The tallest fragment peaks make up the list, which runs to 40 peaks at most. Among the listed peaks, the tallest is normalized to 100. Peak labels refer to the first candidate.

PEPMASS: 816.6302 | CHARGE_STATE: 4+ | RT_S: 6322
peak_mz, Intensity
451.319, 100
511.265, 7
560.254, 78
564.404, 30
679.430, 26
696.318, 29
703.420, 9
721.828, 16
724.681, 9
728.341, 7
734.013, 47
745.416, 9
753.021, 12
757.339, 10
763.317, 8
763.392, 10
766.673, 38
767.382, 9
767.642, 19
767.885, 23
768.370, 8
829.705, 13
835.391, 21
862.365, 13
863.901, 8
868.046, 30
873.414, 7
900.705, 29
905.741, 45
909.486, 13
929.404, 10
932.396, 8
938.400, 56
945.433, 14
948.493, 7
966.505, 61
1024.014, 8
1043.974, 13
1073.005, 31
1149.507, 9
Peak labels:
451.319  y1
560.254  b6(2+)
966.505  y6
938.400  b22(3+)
766.673  b17(3+)
1073.005  y17(2+)
564.404  y2
900.705  b21(3+)
679.430  y3
835.391  b12(2+)
721.828  b9(2+)
945.433  b14(2+)
909.486  y5
862.365  b20(3+)
1043.974  b16-H3PO4(2+)
1149.507  b17(2+)
863.901  b13(2+)
1024.014  y17-H3PO4(2+)
768.370  b4-H3PO4
511.265  b6-H3PO4(2+)
948.493  y6-H2O
Rank 1: [TMTpro]-RGT[Phospho]S[Phospho]PRPPEGGLGYS[Phospho]QLGDDDLK[TMTpro]
Match probability: 90%
Modified residues: a TMTpro tag on the N-terminus, phosphorylation on T3, phosphorylation on S4, phosphorylation on S15 and a TMTpro tag on K23
Theoretical neutral mass: 3262.4959 Da
Mass error: -1.3 ppm
Intensity explained: 65%
Precursor neutral mass: 3262.492 Da
Residues whose order the peaks leave open: R1-R6, P7-E9, G10-L12, S15-L17

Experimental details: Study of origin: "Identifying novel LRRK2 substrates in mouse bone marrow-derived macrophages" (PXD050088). Sample species: Mus musculus. Conditions of this sample: material: bone marrow-derived macrophages. The enzyme used for digestion was trypsin. Mass spectrometer Orbitrap Eclipse, fragmentation CID.